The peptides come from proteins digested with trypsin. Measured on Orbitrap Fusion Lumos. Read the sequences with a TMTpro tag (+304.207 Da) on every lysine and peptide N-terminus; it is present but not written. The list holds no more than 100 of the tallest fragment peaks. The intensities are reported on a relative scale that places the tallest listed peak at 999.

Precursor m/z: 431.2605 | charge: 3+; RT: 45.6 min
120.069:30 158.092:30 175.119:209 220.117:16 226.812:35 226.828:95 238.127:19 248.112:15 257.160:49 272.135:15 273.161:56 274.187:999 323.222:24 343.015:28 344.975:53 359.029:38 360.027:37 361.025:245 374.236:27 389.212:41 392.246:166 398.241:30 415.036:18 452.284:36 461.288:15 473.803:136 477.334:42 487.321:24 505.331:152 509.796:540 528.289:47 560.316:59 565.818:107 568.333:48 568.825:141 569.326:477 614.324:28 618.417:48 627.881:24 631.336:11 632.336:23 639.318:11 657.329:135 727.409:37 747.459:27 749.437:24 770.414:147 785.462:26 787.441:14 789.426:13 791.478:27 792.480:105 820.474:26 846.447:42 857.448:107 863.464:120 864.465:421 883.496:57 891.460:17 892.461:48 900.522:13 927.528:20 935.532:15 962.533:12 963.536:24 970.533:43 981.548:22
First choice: SILERDVR
How sure: 99%
Molecular formula: C49[13C]7H99N15[15N]2O17
Precursor error: +1.3 ppm
Bond coverage: 7 of 7
Residues whose order the peaks leave open: none
Interpreted peaks:
* 158.09 = y1-NH3
* 175.12 = y1
* 257.16 = y2-NH3
* 272.14 = internal RD
* 273.16 = y4^2
* 274.19 = y2
* 389.21 = y3
* 392.25 = b1
* 452.28 = b5^2
* 477.33 = a2
* 487.32 = b2-H2O
* 505.33 = b2
* 509.80 = b6^2
* 528.29 = y4-NH3
* 618.42 = b3
* 657.33 = y5-NH3
* 747.46 = b4
* 770.41 = y6-NH3
* 787.44 = y6
* 883.50 = y7-NH3
* 900.52 = y7